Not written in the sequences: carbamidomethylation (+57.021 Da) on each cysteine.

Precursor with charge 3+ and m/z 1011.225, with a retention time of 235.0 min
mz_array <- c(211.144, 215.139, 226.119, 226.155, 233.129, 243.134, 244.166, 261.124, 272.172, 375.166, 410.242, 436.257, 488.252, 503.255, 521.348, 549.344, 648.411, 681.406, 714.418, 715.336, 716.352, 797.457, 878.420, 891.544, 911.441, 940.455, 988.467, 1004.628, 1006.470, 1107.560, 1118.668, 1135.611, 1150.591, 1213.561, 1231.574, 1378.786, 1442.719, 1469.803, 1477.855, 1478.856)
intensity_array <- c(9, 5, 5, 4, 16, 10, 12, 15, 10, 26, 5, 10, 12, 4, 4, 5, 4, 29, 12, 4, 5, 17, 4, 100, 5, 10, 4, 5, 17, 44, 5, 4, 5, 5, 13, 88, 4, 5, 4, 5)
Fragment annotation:
y2 +PR	272.17
y7	681.41
y9 +PL	891.54
y10 +L	1004.63
y11 +N	1118.67
y13 +PY	1378.79
y14 +V	1477.86
b8	715.34
b11 +YGA	1006.47
b14 +PAG	1231.57
b14-H2O	1213.56
int. PL	211.14
int. GAP	226.12
int. YP-CO	233.13
int. YP	261.12
int. PYN	375.17
int. PGGVV	410.24
int. PAGPL	436.26
int. PYNL	488.25
int. PAGPLI	549.34
y14+i	1478.86
Ranking:
#1 GAYPATGPYGAPAGPLIVPYNLPLPGGVVPR | good
PTMs: none | Theoretical neutral mass: 3030.6331 Da | Share of listed intensity explained: 70% | Protein match: Galectin-3 (LGALS3, P17931) | Protein positions: 99-129 | Neutral mass: 3030.653 Da | Order not shown by the fragments: G1-P8, Y9-A11, P12-G14, P15-I17, P19-Y20, P23-L24, P25-V29, P30-R31

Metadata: Sample: Homo sapiens. Sample conditions: material: colon mucosa biopsy (sigmoid); clinical group: ulcerative colitis (non-inflamed tissue); method: nanoLC C18, Q Exactive Plus, positive DDA, label-free. Peptides were fragmented with HCD.